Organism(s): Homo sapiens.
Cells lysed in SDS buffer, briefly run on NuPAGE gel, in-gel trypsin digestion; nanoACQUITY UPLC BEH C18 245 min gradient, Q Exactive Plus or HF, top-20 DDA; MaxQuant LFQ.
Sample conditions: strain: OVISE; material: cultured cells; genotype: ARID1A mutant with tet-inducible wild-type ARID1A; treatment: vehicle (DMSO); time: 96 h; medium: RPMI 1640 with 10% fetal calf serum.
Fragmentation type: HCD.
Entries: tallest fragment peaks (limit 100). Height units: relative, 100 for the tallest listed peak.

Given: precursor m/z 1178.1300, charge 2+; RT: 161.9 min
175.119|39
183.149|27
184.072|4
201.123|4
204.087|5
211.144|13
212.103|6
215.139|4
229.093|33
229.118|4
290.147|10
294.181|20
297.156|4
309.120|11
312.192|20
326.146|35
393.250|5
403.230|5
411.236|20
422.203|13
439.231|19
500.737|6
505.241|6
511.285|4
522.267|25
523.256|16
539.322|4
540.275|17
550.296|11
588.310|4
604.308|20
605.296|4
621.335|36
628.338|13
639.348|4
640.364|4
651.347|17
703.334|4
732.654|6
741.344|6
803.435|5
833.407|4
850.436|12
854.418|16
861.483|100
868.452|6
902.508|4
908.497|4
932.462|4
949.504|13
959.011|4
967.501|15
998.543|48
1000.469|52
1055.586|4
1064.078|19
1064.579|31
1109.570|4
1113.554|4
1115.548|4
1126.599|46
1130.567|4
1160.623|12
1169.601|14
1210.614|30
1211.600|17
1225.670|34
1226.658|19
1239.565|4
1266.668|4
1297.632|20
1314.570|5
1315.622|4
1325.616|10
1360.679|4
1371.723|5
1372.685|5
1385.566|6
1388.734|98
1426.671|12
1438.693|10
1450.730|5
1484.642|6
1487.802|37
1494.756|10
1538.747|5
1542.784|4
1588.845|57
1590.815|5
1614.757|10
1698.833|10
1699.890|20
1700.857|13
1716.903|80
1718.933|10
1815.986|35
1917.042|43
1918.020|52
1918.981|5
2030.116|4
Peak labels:
y1 175.119
internal PI-CO 183.149
internal TV 201.123
internal PI 211.144
internal NP 212.103
internal IT 215.139
b2 229.093
internal LD 229.118
y2 290.147
internal PIT-H2O 294.181
b3-NH3 309.120
internal PIT 312.192
b3 326.146
y3 403.230
a4 411.236
b4-NH3 422.203
b4 439.231
b5-H2O 522.267
b5-NH3 523.256
internal PITVQ 539.322
b5 540.275
y4 550.296
b6-H2O 621.335
b6 639.348
internal PITVQT 640.364
y5 651.347
b8-H2O 850.436
y7 861.483
b8 868.452
y15++ 908.497
b9-H2O 949.504
y16++ 959.011
y8 998.543
y18++ 1064.078
y18++ 13C 1064.579
y9-NH3 1109.570
b10-NH3 1113.554
y9 1126.599
precursor-NH3++ 1169.601
y10 1225.670
y11-NH3 1371.723
y11 1388.734
y12 1487.802
b13 1494.756
y13 1588.845
y14-NH3 1699.890
y14 1716.903
y15 1815.986
y16 1917.042
y17 2030.116
Candidate: NNPITVQTVYVQHPITFLDR
Reliability: almost certain, 99%
Also possible: none found
Protein match: Lipopolysaccharide-induced tumor necrosis factor-alpha factor (LITAF, Q99732)
Position in protein: 71-90
Organism: Homo sapiens
Order taken from the database: P14-I15